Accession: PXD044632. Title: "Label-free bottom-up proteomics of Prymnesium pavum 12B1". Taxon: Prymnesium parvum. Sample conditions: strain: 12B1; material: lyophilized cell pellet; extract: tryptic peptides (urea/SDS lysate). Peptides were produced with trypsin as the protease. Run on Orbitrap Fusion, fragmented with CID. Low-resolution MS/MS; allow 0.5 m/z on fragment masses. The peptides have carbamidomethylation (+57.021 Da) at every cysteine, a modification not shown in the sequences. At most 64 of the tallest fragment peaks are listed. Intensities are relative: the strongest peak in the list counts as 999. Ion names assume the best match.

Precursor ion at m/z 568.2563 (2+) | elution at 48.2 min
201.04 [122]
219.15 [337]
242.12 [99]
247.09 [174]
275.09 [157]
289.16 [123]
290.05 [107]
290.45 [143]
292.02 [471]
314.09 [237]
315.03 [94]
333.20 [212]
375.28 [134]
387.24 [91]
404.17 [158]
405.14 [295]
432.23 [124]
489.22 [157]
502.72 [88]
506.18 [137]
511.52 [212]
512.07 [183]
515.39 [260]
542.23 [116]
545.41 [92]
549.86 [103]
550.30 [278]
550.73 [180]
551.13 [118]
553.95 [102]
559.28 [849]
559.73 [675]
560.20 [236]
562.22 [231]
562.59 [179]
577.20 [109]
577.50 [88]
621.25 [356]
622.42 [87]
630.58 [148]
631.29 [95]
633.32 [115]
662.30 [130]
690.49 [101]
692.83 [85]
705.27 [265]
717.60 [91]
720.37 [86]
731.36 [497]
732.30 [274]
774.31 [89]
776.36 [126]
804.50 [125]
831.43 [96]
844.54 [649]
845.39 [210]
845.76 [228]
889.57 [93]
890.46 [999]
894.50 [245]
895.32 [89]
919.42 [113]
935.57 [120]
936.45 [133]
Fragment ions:
  289.16 y3
  292.02 b2
  387.24 b3-H2O
  405.14 b3
  502.72 y9(2+)
  506.18 b4
  515.39 y5
  559.28 precursor-H2O(2+)
  621.25 b5
  622.42 b5 M+1
  731.36 y7
  732.30 y7 M+1
  844.54 y8
  845.39 y8 M+1
Candidate peptides: {"MCITDPEAAK": "very strong"}
Modified residues: only the fixed ones
Elemental formula: C46H78N12O17S2
Monoisotopic mass: 1134.5049 Da
Bond coverage: 6 of 9
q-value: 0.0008
From protein: PH domain-containing protein (AB1Y20_002775, A0AB34JCS0)
Protein positions: 122-131
Precursor neutral mass: 1134.498 Da